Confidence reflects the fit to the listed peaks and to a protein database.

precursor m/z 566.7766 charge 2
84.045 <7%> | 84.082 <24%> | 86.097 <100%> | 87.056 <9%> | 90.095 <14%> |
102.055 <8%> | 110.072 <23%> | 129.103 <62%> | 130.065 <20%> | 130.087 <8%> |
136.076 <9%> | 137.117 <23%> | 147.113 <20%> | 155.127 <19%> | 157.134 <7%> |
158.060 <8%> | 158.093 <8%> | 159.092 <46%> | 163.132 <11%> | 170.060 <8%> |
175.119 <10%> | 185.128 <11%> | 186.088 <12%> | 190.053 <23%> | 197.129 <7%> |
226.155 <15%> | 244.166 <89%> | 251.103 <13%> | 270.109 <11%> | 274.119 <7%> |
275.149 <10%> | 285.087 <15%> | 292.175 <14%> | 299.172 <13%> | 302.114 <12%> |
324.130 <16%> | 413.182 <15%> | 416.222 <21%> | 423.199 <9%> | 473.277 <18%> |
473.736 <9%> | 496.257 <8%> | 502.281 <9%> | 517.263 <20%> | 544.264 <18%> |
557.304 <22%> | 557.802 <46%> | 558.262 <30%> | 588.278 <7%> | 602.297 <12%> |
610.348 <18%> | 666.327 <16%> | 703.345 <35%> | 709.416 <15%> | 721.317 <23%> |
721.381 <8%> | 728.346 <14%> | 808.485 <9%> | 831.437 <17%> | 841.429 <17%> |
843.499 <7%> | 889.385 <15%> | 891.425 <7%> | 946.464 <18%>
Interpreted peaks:
- 147.11: y1 +K
- 244.17: y2 +P
- 517.26: y5 +SGE
- 703.35: y6 +W
- 831.44: y7 +K
- 416.22: y7^2+
- 946.46: y8 +D
- 473.74: y8^2+
- 302.11: b2 +WD
- 889.39: b7
- 129.10: y1-H2O
- 130.09: y1-NH3
- 226.16: y2-H2O
- 413.18: b3-NH3
- 274.12: a2
- 558.26: p-NH3^2+
- 84.05: Imm-E-H2O
- 84.08: Imm-K-NH3
- 102.06: Imm-E
- 159.09: Imm-W
Peptide: WDKWSGEPK
Confidence: 0.99
Theoretical neutral mass: 1131.5349 Da | Precursor mass error: +3.3 ppm | Backbone bonds with an ion: 6 of 8 | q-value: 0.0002 | Taxon: Drosophila melanogaster | Neutral mass: 1131.539 Da

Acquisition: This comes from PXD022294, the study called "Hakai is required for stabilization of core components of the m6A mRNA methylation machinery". The origin of the sample is Drosophila melanogaster. Sample conditions: strain: S2R+; material: cells; silac mix: Hakai knockdown (heavy) vs lacZ control knockdown (light), forward. Digestion was done with trypsin. Instrument and fragmentation method: Q Exactive Plus, HCD.